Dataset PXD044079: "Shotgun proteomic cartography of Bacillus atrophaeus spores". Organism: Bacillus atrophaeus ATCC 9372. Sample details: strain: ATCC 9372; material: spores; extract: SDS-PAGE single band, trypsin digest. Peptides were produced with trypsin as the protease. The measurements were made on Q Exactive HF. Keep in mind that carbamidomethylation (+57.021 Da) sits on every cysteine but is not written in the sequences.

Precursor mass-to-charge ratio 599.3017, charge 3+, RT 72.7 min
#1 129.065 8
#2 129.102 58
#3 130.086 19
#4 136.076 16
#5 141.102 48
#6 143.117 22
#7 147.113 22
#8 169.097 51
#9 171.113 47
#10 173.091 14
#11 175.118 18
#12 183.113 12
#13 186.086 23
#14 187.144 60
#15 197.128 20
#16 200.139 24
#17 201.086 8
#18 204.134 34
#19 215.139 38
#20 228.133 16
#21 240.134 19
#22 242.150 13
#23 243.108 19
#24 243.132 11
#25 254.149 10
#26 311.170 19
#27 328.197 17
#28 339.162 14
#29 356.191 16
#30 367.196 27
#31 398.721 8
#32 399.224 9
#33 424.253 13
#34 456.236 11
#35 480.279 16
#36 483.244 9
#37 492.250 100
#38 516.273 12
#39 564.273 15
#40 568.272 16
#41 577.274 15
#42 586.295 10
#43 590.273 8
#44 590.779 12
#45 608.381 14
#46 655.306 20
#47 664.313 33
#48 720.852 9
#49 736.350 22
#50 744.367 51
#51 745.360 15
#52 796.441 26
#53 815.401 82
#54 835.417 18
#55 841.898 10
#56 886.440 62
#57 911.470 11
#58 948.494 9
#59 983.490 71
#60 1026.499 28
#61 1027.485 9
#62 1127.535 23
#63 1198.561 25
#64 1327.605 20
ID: LGANIEATDDGMKIYGK
Conf.: 99%
Not ruled out: none
Chemical formula: C77H126N20O27S
Precursor error: +0.6 ppm
Backbone bonds with an ion: 15 of 16
Protein match: 3-phosphoshikimate 1-carboxyvinyltransferase (aroA, A0ABM5LY41)
Neutral mass: 1794.883 Da
Order not fixed by the main ion series: G11-M12
Ion assignments: 129.10 [y1-H2O], 130.09 [y1-NH3], 136.08 [imm. Y], 143.12 [a2], 147.11 [y1], 171.11 [b2], 204.13 [y2], 242.15 [b3], 243.11 [int. GAN], 328.20 [a4], 339.16 [b4-NH3], 356.19 [b4], 367.20 [y3], 398.72 [y7++], 456.24 [y8++], 480.28 [y4], 564.27 [y10++], 590.78 [y11-H2O++], 608.38 [y5], 655.31 [y12-H2O++], 664.31 [y12++], 720.85 [y13++], 796.44 [y7], 841.90 [y16++], 911.47 [y8], 1026.50 [y9], 1127.54 [y10], 1198.56 [y11], 1327.61 [y12]
Probably co-isolated: TLPAAGTYTFR/2 at m/z 599.32, with 175.12 [y1], 215.14 [b2], 586.30 [y4], 744.37 [y6], 815.40 [y7], 886.44 [y8], 983.49 [y9]